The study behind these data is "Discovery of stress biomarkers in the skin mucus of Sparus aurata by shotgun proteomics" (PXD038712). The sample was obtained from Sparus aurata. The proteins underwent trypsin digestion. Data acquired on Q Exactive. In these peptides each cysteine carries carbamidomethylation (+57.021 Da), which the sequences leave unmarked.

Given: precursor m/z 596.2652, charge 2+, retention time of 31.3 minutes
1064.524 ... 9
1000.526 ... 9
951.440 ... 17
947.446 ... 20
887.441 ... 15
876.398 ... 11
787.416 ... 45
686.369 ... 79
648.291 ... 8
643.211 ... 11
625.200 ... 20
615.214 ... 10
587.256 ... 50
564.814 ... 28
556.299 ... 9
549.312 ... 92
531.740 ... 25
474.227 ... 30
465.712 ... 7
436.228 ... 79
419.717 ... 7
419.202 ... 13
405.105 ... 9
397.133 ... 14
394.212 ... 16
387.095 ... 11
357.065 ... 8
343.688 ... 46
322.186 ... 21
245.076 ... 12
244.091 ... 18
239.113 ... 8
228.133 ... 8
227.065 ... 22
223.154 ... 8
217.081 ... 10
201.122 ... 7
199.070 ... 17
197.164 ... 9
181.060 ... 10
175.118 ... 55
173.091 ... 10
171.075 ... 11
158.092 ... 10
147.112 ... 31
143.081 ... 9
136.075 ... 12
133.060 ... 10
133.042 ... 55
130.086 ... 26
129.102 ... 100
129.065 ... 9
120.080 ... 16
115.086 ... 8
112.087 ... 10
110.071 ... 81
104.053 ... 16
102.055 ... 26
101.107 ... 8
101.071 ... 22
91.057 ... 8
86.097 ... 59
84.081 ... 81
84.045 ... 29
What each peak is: 84.045 [immonium E-H2O] | 86.097 [immonium L/I] | 102.055 [a1] | 110.071 [immonium H] | 112.087 [immonium R-NH3] | 120.080 [immonium F] | 133.042 [immonium C(cam)] | 158.092 [y1-NH3] | 175.118 [y1] | 217.081 [a2] | 227.065 [b2-H2O] | 228.133 [internal-IN] | 239.113 [internal-TH] | 245.076 [b2] | 322.186 [y2] | 343.688 [y5++] | 387.095 [b3-H2O] | 394.212 [y6++] | 405.105 [b3] | 419.202 [y3-NH3] | 436.228 [y3] | 465.712 [y7-NH3++] | 474.227 [y7++] | 531.740 [y8++] | 549.312 [y4] | 587.256 [p-H2O++] | 615.214 [a5] | 625.200 [b5-H2O] | 643.211 [b5] | 686.369 [y5] | 787.416 [y6] | 947.446 [y7]
ID: EDCTHINFR (99%)
Formula: C49H74N16O17S
Explained intensity: 64%
Cleavages seen: 8 of 8
Measured neutral mass: 1190.516 Da
Order taken from the database: none